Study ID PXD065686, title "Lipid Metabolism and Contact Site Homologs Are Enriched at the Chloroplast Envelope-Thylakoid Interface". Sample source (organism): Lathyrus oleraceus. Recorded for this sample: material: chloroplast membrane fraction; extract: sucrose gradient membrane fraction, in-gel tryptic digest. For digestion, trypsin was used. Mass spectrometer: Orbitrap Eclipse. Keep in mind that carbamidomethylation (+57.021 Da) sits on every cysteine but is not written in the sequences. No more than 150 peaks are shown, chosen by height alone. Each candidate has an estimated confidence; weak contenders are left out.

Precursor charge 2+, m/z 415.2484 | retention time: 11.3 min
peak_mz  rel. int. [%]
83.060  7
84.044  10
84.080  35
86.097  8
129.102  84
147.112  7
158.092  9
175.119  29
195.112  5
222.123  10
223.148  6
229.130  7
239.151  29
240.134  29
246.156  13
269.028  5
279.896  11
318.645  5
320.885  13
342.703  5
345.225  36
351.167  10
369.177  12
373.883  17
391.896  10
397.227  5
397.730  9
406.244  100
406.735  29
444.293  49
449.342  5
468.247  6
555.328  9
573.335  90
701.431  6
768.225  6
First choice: QKEVVAR (99%)
Modified residues: none
Precursor error: +0.6 ppm
Explained intensity: 69%
From protein: Uncharacterized protein (KIW84_064018, A0A9D5AAH8)
Residues: 122-128
Taxon: Pisum sativum
Observed mass: 828.482 Da
Order taken from the database: none
Assigned peaks:
  175.119 y1+
  246.156 y2+
  345.225 y3+
  444.293 y4+
  573.335 y5+
  701.431 y6+
  158.092 y1-NH3+
  229.130 y2-NH3+
  555.328 y5-H2O+
  342.703 y6-NH3++
  239.151 b2-H2O+
  240.134 b2-NH3+
  369.177 b3-NH3+
  468.247 b4-NH3+
  406.244 precursor-H2O++
  406.735 precursor-NH3++
  84.044 imm E-H2O
  84.080 imm K-NH3